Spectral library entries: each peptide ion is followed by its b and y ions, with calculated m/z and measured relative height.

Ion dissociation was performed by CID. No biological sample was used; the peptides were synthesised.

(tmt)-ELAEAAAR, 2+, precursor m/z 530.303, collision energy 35
175.119 24 "y1", 246.156 4 "y2",
317.193 3 "y3", 359.213 30 "b1",
388.230 85 "y4", 472.297 23 "b2",
517.273 11 "y5", 543.334 25 "b3",
588.310 22 "y6", 672.377 100 "b4",
701.394 42 "y7", 743.414 46 "b5",
814.451 60 "b6", 885.488 37 "b7"

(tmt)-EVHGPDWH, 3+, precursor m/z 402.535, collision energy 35
156.077 8 "y1", 277.622 3 "y4²⁺",
298.174 35 "b3²⁺", 306.132 9 "y5²⁺",
326.684 18 "b4²⁺", 342.156 41 "y2",
359.213 15 "b1", 374.662 3 "y6²⁺",
424.196 15 "y7²⁺", 432.724 100 "b6²⁺",
457.183 4 "y3", 458.281 18 "b2",
525.764 10 "b7²⁺", 554.236 8 "y4",
595.340 9 "b3", 611.257 25 "y5",
652.362 2 "b4"

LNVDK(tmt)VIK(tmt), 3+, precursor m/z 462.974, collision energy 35
228.134 14 "b2", 327.203 6 "b3",
376.276 50 "y1", 400.247 26 "b5²⁺",
442.230 30 "b4", 449.782 91 "b6²⁺",
473.347 15 "y4²⁺", 489.360 100 "y2",
506.324 36 "b7²⁺", 530.860 42 "y5²⁺",
580.394 49 "y6²⁺", 588.428 23 "y3",
637.416 4 "y7²⁺", 799.488 2 "b5"

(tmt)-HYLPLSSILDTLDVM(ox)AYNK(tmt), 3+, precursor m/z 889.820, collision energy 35
376.276 33 "y1", 427.260 4 "b5²⁺",
490.319 30 "y2", 530.292 7 "b2",
570.834 7 "b8²⁺", 627.376 7 "b9²⁺",
643.377 22 "b3", 650.344 4 "y9²⁺",
653.382 33 "y3", 684.890 19 "b10²⁺",
707.858 4 "y10²⁺", 724.419 37 "y4",
735.414 37 "b11²⁺", 764.400 7 "y11²⁺",
791.956 7 "b12²⁺", 820.942 4 "y12²⁺",
849.469 96 "b13²⁺", 853.513 19 "b5",
871.455 100 "y5", 899.003 15 "b14²⁺",
940.545 4 "b6", 970.523 15 "y6",
972.521 81 "b15²⁺", 1008.040 70 "b16²⁺",
1027.577 4 "b7", 1069.584 4 "y17²⁺",
1085.550 30 "y7", 1089.571 56 "b17²⁺",
1140.661 7 "b8", 1146.593 52 "b18²⁺",
1198.634 4 "y8", 1253.745 7 "b9"

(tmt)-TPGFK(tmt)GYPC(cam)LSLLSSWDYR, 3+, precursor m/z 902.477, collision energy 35
331.218 9 "b1", 338.182 35 "y2",
428.271 1 "b2", 453.209 2 "y3",
463.722 1 "y7²⁺", 485.292 1 "b3",
495.313 5 "b5²⁺", 523.824 6 "b6²⁺",
563.780 1 "y9²⁺", 605.355 28 "b7²⁺",
620.322 2 "y10²⁺", 632.361 2 "b4",
639.289 2 "y4", 653.882 2 "b8²⁺",
700.337 2 "y11²⁺", 726.321 5 "y5",
733.897 9 "b9²⁺", 748.864 7 "y12²⁺",
790.439 14 "b10²⁺", 813.353 28 "y6",
830.395 4 "y13²⁺", 833.955 15 "b11²⁺",
858.906 10 "y14²⁺", 890.497 13 "b12²⁺",
926.437 10 "y7", 947.039 21 "b13²⁺",
989.618 3 "b5", 990.555 11 "b14²⁺",
1034.071 3 "b15²⁺", 1037.535 5 "y15²⁺",
1039.521 5 "y8", 1046.640 2 "b6",
1111.069 3 "y16²⁺", 1126.553 9 "y9",
1127.111 9 "b16²⁺", 1139.580 2 "y17²⁺",
1184.624 100 "b17²⁺", 1188.106 57 "y18²⁺",
1209.703 10 "b7", 1239.637 7 "y10",
1266.156 8 "b18²⁺", 1399.667 2 "y11",
1496.720 14 "y12", 1716.805 1 "y14"

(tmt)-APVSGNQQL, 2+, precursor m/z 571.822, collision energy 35
260.160 9 "y2", 301.207 14 "b1",
388.219 4 "y3", 398.260 14 "b2",
497.328 100 "b3", 502.262 1 "y4",
559.283 7 "y5", 584.361 9 "b4",
641.382 3 "b5", 646.315 56 "y6",
755.425 10 "b6", 842.437 17 "y8",
883.484 34 "b7"